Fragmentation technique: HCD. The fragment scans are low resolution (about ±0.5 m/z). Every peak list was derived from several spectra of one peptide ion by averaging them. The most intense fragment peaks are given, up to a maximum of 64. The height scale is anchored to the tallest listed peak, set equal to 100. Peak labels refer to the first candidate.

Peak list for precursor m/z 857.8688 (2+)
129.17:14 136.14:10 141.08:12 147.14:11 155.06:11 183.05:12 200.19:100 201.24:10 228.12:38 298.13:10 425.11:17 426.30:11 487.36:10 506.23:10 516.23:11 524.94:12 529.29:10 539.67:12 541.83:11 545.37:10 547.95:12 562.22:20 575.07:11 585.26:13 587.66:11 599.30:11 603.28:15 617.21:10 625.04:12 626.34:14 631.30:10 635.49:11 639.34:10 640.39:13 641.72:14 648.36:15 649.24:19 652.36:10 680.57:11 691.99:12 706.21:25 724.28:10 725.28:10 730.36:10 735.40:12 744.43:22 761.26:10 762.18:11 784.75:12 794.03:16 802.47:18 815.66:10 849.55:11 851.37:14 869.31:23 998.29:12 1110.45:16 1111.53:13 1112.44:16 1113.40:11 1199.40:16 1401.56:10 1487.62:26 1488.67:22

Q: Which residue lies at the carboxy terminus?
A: That is lysine (K).

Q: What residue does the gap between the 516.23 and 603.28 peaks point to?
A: With a residue mass of 87.03, serine (S) matches the gap of 87.05.

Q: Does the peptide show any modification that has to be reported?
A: No, there is none to report.

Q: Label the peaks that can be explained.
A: 147.14: y1 | 425.11: y3 | 562.22: y4 | 649.24: y5 | 706.21: y6 | 869.31: y7 | 998.29: y8 | 1112.44: y9 | 1199.40: y10 | 1487.62: y13 | 744.43: y13^2+ | 228.12: b2 | 516.23: b5 | 603.28: b6 | 851.37: y7-H2O | 298.13: b3-NH3 | 585.26: b6-H2O | 200.19: a2 | 136.14: imm(Y) | 1113.40: y9 isotope | 1488.67: y13 isotope

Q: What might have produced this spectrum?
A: NISSNSNEYGSHYDK
Probability correct: 0.99
Competing matches: none